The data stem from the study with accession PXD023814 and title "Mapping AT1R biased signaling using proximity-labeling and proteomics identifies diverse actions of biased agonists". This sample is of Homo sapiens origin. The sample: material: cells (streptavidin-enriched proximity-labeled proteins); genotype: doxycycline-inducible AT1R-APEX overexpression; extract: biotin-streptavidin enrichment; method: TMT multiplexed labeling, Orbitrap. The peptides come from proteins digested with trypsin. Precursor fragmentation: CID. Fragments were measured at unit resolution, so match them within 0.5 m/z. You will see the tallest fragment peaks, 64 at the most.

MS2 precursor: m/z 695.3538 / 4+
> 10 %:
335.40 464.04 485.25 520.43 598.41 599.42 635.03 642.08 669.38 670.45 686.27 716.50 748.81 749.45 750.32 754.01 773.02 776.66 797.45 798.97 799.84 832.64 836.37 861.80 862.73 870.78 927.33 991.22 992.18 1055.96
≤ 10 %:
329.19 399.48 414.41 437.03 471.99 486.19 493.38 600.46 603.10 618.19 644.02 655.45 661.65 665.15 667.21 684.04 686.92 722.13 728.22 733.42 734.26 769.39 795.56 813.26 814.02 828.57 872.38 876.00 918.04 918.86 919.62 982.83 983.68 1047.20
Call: [TMT6plex]-IAAIAQELNELDYYDSHNVNTR [99%]
Mods: a TMT 6/10/11-plex tag on the N-terminus
Precursor error: +1.4 ppm
Bonds covered: 10 of 21
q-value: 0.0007
Protein match: Alpha-actinin-4 (ACTN4, O43707)
Protein positions: 473-494
Measured neutral mass: 2777.386 Da
Residues whose order the peaks leave open: I1-A3, L11-D12, D15-R22
Labelled peaks:
485.25  b3
486.19  b3 isotope
520.43  b8²⁺
598.41  b4
599.42  b4 isotope
635.03  y10²⁺
642.08  b10²⁺
669.38  b5
670.45  b5 isotope
748.81  y12²⁺
797.45  b6
813.26  y13²⁺
870.78  y14²⁺
918.86  b14²⁺
927.33  y15²⁺
991.22  y16²⁺
1055.96  y17²⁺